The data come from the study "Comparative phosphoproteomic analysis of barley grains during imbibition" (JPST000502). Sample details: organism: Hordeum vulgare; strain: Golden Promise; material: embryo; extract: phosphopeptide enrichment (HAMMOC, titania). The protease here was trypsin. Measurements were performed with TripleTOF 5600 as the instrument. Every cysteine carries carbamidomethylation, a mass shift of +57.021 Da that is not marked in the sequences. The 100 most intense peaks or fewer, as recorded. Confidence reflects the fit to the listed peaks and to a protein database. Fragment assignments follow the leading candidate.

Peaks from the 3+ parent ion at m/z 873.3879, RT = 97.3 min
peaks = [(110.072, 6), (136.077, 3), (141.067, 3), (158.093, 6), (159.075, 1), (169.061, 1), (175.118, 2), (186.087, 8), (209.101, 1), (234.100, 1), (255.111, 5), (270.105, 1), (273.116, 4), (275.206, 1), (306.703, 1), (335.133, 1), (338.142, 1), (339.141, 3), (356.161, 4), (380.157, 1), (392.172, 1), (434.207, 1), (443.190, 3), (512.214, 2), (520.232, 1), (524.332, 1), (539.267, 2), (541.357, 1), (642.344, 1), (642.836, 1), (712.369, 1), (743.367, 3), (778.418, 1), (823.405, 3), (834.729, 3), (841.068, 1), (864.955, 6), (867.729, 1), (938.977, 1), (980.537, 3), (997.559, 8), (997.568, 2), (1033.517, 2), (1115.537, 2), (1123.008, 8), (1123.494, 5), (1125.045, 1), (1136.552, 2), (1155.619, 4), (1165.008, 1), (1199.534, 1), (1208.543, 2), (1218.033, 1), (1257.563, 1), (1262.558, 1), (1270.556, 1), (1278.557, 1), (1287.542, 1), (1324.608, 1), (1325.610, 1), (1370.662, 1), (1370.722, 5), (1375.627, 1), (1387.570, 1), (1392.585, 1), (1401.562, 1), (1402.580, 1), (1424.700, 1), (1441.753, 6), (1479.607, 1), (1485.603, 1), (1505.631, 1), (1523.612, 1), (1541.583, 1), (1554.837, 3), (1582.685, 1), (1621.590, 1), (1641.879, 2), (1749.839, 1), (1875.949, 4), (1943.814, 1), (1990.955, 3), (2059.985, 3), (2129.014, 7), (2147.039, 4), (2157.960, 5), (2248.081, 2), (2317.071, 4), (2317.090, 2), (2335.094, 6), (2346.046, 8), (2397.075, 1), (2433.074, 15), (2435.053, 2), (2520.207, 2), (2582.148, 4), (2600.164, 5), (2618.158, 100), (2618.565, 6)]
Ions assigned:
175.118 y1+
541.357 y4+
306.703 y5++
997.559 y9+
1155.619 y11+
642.344 y12++
1370.722 y13+
1441.753 y14+
1554.837 y15+
1641.879 y16+
864.955 y17++
1875.949 y18+
1990.955 y19+
2157.960 y20+
1123.008 y21++
2346.046 y22+
2433.074 y23+
186.087 b2+
273.116 b3+
1621.590 b16+
524.332 y4-NH3+
980.537 y9-NH3+
1424.700 y14-NH3+
712.369 y14-H2O++
2059.985 y20-H3PO4+
2147.039 y21-H3PO4+
2248.081 y22-H3PO4+
1165.008 y22-NH3++
2335.094 y23-H3PO4+
1208.543 y23-NH3++
169.061 b2-NH3+
255.111 b3-H2O+
356.161 b4-H2O+
443.190 b5-H2O+
1523.612 b16-H3PO4+
158.093 a2+
867.729 precursor-NH3+++
2618.158 precursor+
141.067 int(AS-H2O)
159.075 int(AS)
Putative peptide: NASTSS[Phospho]DM[Oxidation]SSLASQGTPSNSAPLRR
Probability: 0.60
Could also be: NASTS[Phospho]SDM[Oxidation]SSLASQGTPSNSAPLRR (0.30)
Neutral mass: 2617.142 Da